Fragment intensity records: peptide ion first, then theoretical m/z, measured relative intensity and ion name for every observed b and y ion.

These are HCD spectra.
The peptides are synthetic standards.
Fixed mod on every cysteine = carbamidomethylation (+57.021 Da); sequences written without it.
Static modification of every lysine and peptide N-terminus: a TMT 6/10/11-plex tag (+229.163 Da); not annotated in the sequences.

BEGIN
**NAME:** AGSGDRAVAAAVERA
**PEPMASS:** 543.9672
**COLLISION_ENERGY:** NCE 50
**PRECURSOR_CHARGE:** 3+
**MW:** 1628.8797
mz, norm. int. %, label
246.1561, 18.0, y(2)
301.2073, 57.0, b(1)
358.2288, 31.0, b(2)
375.1987, 7.0, y(3)
387.2088, 38.0, b(6)++
422.7274, 16.0, b(7)++
445.2608, 49.0, b(3)
472.2616, 36.0, b(8)++
502.2823, 47.0, b(4)
507.2962, 24.0, y(10)++
507.7801, 83.0, b(9)++
543.2987, 71.0, b(10)++
545.3042, 56.0, y(5)
616.3413, 83.0, y(6)
617.3092, 100.0, b(5)
665.3471, 7.0, y(14)++
687.3784, 75.0, y(7)
786.4468, 44.0, y(8)
857.4839, 33.0, y(9)
1014.5530, 5.0, b(9)
1085.5901, 4.0, b(10)
END

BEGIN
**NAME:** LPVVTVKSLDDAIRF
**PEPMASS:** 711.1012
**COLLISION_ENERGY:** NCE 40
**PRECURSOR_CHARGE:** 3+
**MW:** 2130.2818
mz, norm. int. %, label
166.0863, 2.0, y(1)
322.1874, 5.0, y(2)
343.2543, 100.0, b(1)
435.2714, 2.0, y(3)
440.3070, 4.0, b(2)
506.3085, 48.0, y(4)
539.3754, 15.0, b(3)
598.4125, 7.0, b(7)++
621.3355, 31.0, y(5)
638.4438, 8.0, b(4)
641.9286, 4.0, b(8)++
647.3718, 4.0, y(9)++
696.9061, 3.0, y(10)++
698.4706, 2.0, b(9)++
736.3624, 4.0, y(6)
739.4915, 5.0, b(5)
747.4299, 8.0, y(11)++
755.9841, 8.0, b(10)++
796.9641, 7.0, y(12)++
813.4976, 21.0, b(11)++
838.5599, 2.0, b(6)
846.4983, 3.0, y(13)++
849.0161, 8.0, b(12)++
895.0247, 37.0, y(14)++
905.5582, 2.0, b(13)++
936.4785, 8.0, y(8)
1293.7365, 4.0, y(9)
1392.8048, 1.0, y(10)
1493.8525, 4.0, y(11)
END

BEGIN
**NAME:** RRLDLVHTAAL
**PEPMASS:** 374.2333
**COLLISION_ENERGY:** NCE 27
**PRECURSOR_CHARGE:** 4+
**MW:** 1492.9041
mz, norm. int. %, label
132.1019, 33.3, y(1)
203.1390, 20.6, y(2)
257.4993, 14.3, b(4)+++
328.2168, 3.2, b(6)+++
373.9031, 100.0, b(7)+++
385.7454, 22.2, b(4)++
407.5857, 66.7, b(8)+++
431.2647, 30.2, b(9)+++
442.2874, 14.3, b(5)++
454.9438, 19.0, b(10)+++
491.8216, 63.5, b(6)++
560.3511, 49.2, b(7)++
610.8749, 1.6, b(8)++
646.3934, 3.2, b(9)++
END

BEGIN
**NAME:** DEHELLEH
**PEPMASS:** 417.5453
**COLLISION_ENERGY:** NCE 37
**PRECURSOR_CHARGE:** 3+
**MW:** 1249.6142
mz, norm. int. %, label
156.0768, 100.0, y(1)
285.1194, 15.0, y(2)
306.1530, 49.0, b(3)++
345.1971, 54.0, b(1)
370.6743, 57.0, b(4)++
389.1981, 2.0, y(6)++
398.2034, 8.0, y(3)
427.2163, 10.0, b(5)++
474.2397, 90.0, b(2)
511.2875, 4.0, y(4)
611.2986, 24.0, b(3)
640.3301, 2.0, y(5)
740.3412, 10.0, b(4)
853.4253, 1.0, b(5)
END

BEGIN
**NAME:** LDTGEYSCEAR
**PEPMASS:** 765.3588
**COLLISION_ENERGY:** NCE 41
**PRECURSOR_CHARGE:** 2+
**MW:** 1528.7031
mz, norm. int. %, label
175.1190, 83.0, y(1)
246.1561, 87.0, y(2)
343.2543, 32.0, b(1)
375.1987, 9.0, y(3)
458.2812, 75.0, b(2)
535.2293, 10.0, y(4)
559.3289, 15.0, b(3)
616.3503, 27.0, b(4)
622.2614, 11.0, y(5)
745.3929, 100.0, b(5)
785.3246, 33.0, y(6)
908.4563, 24.0, b(6)
914.3672, 4.0, y(7)
971.3887, 14.0, y(8)
995.4883, 16.0, b(7)
1072.4364, 71.0, y(9)
1155.5189, 4.0, b(8)
1187.4634, 16.0, y(10)
1284.5615, 5.0, b(9)
END

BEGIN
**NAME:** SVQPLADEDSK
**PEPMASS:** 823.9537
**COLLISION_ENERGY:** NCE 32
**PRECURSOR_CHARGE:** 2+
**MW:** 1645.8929
mz, norm. int. %, label
317.2022, 33.3, b(1)
376.2757, 14.3, y(1)
416.2707, 47.6, b(2)
463.3078, 71.4, y(2)
544.3292, 100.0, b(3)
578.3347, 14.3, y(3)
707.3773, 33.3, y(4)
754.4661, 14.3, b(5)
822.4042, 14.3, y(5)
825.5032, 9.5, b(6)
893.4413, 19.0, y(6)
940.5301, 23.8, b(7)
1006.5255, 4.8, y(7)
1069.5728, 4.8, b(8)
1103.5781, 76.2, y(8)
1184.5996, 23.8, b(9)
1231.6367, 9.5, y(9)
1330.7052, 4.8, y(10)
END

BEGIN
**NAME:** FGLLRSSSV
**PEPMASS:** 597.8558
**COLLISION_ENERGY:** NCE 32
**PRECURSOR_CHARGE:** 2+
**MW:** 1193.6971
mz, norm. int. %, label
118.0863, 11.0, y(1)
205.1183, 55.0, y(2)
292.1503, 7.0, y(3)
377.2386, 50.0, b(1)
379.1823, 5.0, y(4)
408.7683, 89.0, b(5)++
434.2601, 18.0, b(2)
452.2843, 21.0, b(6)++
495.8003, 24.0, b(7)++
535.2834, 9.0, y(5)
539.3163, 100.0, b(8)++
547.3442, 69.0, b(3)
648.3675, 12.0, y(6)
660.4282, 41.0, b(4)
761.4516, 4.0, y(7)
818.4730, 47.0, y(8)
END